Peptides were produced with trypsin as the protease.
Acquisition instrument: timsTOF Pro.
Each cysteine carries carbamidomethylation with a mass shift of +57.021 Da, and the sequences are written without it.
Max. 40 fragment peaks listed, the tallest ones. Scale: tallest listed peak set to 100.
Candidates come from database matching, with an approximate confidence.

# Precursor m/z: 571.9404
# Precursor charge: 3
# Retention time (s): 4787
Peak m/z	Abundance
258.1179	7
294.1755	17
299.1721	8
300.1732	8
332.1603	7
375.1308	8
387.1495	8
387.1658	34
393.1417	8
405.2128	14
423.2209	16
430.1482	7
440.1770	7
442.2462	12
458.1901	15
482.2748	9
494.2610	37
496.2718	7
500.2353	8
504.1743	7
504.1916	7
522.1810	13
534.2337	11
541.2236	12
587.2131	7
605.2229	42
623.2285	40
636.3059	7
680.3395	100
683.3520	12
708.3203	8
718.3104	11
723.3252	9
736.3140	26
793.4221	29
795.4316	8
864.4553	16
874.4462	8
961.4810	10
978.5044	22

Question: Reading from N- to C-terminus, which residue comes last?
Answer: K (lysine).

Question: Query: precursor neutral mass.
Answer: Result 1712.799 Da; calc: (m/z − 1.00728) × 3.

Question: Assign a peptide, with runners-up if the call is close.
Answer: M[Oxidation]ASSETINAIWAEFK
Match confidence: 99%

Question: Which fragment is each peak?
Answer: 680.3395 y5, 605.2229 b6-H2O, 623.2285 b6, 494.2610 y4, 387.1658 int WAE, 793.4221 y6, 736.3140 b7, 978.5044 y8, 294.1755 y2, 864.4553 y7, 423.2209 y3, 405.2128 y3-H2O, 522.1810 b5, 718.3104 b7-H2O, 534.2337 int WAEF, 961.4810 y8-NH3, 393.1417 b4, 299.1721 int INA, 375.1308 b4-H2O, 708.3203 a7, 504.1743 b5-H2O, 332.1603 y5-NH3++

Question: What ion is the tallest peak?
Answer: Identity of m/z 680.3395: y5 - the last 5 residues (WAEFK), charge 1+.

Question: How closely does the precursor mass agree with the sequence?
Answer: The deviation from the calculated m/z of 571.9433 is -5.0 ppm.

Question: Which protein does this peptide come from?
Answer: Vitellogenin (vtg1, Q92093, Oncorhynchus mykiss), residues 342 to 356; number of other genes with the same peptide: 32.